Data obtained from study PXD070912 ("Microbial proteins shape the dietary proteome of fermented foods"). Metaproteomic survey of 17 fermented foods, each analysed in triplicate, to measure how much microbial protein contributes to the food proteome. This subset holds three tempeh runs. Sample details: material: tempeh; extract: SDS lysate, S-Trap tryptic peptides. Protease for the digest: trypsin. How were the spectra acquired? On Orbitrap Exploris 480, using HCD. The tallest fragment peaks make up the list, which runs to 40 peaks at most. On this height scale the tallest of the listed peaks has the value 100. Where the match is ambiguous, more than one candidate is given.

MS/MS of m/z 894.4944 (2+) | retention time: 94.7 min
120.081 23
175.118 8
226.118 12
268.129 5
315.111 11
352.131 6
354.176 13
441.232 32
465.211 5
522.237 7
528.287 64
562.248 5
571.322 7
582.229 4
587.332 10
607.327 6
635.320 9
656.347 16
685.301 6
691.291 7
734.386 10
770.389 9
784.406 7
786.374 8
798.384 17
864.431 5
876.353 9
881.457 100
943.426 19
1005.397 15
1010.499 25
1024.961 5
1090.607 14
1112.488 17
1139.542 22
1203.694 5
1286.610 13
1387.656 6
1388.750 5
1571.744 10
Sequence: VTGAAGQIGYALVPMIAR
Conf.: 90%
Mods: none | Theoretical neutral mass: 1786.9764 Da | Intensity explained: 6% | Bond coverage: 4 of 17 | Precursor neutral mass: 1786.974 Da | Peptide ends: one end was not made by the enzyme | Order taken from the database: V1-Q7, G9-V13, P14-A17
Fragment annotation: 175.118: y1+, 587.332: y5+, 1090.607: y10+, 1203.694: y11+